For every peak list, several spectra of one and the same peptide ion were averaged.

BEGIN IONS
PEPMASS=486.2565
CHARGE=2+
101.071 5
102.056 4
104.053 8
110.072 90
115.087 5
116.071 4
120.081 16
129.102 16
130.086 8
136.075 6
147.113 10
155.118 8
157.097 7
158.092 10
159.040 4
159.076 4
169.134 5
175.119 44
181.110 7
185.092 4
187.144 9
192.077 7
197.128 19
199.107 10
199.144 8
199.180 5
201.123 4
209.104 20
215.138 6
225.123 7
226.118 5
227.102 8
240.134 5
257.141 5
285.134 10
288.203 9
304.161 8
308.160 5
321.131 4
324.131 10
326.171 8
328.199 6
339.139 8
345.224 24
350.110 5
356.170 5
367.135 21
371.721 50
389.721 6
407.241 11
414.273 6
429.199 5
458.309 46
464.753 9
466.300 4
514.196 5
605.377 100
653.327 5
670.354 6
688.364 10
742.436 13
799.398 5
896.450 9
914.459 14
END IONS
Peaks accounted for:
ion	m/z
y5+	605.377
imm. H	110.072
y6++	371.721
y4+	458.309
y1+	175.119
y3+	345.224
b3+	367.135
internal AH	209.104
imm. F	120.081
y6+	742.436
y7++	407.241
y1-NH3+	158.092
internal HF	285.134
y2+	288.203
a3+	339.139
internal AH-CO	181.110
y3-NH3+	328.199
internal AHF	356.170
internal HF-CO	257.141
b1+	159.040
Sequences that fit: {"(+43.01)-DAHFIGLR": 0.99}
Modified residues: carbamylation on the N-terminus | Molecular formula: C43H66N14O12 | Matched intensity: 61% | Source protein: D-3-phosphoglycerate dehydrogenase (serA, P0A9T0) | Residues: 53-60 | Residues the ladder does not order: none

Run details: The sample was prepared from Escherichia coli. For these spectra the fragmentation method was HCD.